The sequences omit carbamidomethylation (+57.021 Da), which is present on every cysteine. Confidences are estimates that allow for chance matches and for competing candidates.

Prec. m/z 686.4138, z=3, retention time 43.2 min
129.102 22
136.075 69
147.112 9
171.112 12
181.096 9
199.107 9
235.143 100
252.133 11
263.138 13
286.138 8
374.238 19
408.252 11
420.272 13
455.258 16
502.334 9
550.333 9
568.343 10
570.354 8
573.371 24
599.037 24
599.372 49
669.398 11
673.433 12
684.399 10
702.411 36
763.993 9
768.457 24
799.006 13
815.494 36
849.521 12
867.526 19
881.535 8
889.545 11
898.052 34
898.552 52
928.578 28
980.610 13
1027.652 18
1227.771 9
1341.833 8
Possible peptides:
#1 YVPTAGKLTVVILEAKNLK, high
Molecular formula: C96H165N23O26
Calculated monoisotopic mass: 2056.2296 Da
Precursor mass error: -4.9 ppm
Intensity explained: 81%
Backbone bonds with an ion: 12 of 18
Source protein: Synaptotagmin-1 (SYT1, P21579)
Position in protein: 283-301
Neutral mass: 2056.220 Da
Stretches of unproven order: Y1-V2, A5-L8, T9-V10, N17-L18
Assigned peaks:
* 129.102 = y1-H2O
* 136.075 = immonium Y
* 147.112 = y1
* 171.112 = internal PT-CO
* 181.096 = internal PT-H2O
* 199.107 = internal PT
* 235.143 = a2
* 263.138 = b2
* 374.238 = y3
* 408.252 = y7++
* 455.258 = internal PTAGK
* 502.334 = y4
* 568.343 = internal PTAGKL
* 573.371 = y5
* 599.037 = y17+++
* 599.372 = y17+++ 13C
* 684.399 = y6-H2O
* 702.411 = y6
* 799.006 = y15++
* 815.494 = y7
* 849.521 = y16++
* 889.545 = y17-NH3++
* 898.052 = y17++
* 898.552 = y17++ 13C
* 928.578 = y8
* 1027.652 = y9
* 1227.771 = y11

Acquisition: Sample organism: Homo sapiens. The proteins underwent trypsin digestion. Fragmentation by HCD.